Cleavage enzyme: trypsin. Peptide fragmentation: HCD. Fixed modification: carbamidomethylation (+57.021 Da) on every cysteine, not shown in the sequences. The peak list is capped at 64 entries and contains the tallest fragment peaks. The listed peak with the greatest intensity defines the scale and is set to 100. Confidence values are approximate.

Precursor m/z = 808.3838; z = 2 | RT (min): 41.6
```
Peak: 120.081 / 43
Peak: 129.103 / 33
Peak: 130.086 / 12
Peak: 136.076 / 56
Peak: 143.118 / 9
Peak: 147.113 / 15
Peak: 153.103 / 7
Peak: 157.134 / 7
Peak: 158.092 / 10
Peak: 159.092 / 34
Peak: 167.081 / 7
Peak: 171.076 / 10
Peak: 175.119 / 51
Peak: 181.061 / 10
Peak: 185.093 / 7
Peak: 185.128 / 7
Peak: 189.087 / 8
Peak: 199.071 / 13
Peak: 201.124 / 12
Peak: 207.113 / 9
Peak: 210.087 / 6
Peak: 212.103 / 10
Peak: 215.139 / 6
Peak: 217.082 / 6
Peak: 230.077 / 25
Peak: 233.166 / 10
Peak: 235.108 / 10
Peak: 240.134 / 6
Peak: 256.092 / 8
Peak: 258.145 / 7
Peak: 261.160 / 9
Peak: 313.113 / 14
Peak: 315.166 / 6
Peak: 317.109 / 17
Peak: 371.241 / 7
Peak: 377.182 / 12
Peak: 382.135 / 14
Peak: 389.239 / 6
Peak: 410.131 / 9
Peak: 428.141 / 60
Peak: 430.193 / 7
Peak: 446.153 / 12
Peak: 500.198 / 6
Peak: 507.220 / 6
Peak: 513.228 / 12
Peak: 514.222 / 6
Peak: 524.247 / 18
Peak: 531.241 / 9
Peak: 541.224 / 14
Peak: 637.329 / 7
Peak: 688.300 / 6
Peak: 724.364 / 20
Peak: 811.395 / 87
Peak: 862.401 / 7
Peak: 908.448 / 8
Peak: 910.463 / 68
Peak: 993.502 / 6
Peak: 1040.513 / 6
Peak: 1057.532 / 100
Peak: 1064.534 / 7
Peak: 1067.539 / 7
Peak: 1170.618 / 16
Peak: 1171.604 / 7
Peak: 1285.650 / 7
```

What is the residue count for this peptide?
15 residues in total.

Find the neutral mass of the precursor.
Evaluating 2 × (m/z − 1.00728) gives 1614.753 Da.

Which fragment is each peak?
[(175.119, "y1 +R"), (377.182, "y3 +SD"), (524.247, "y4 +F"), (637.329, "y5 +L"), (724.364, "y6 +S"), (811.395, "y7 +S"), (910.463, "y8 +V"), (1057.532, "y9 +F"), (1170.618, "y10 +I"), (1285.650, "y11 +D"), (217.082, "b2 +ES"), (446.153, "b5 +GGD"), (158.092, "y1-17"), (507.220, "y4-17"), (1040.513, "y9-17"), (199.071, "b2-18"), (256.092, "b3-18"), (313.113, "b4-18"), (428.141, "b5-18"), (541.224, "b6-18"), (688.300, "b7-18"), (189.087, "a2"), (201.124, "internal SL"), (207.113, "internal FS-28"), (230.077, "internal GGD"), (233.166, "internal IF-28"), (235.108, "internal FS"), (261.160, "internal IF"), (317.109, "internal SGGD"), (120.081, "imm(F)")]

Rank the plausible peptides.
  ESGGDIFVSSLFSDR - high, 99%

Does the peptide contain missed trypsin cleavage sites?
None.

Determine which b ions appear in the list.
b2 and b5.

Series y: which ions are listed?
y1, y3, y4, y5, y6, y7, y8, y9, y10 and y11.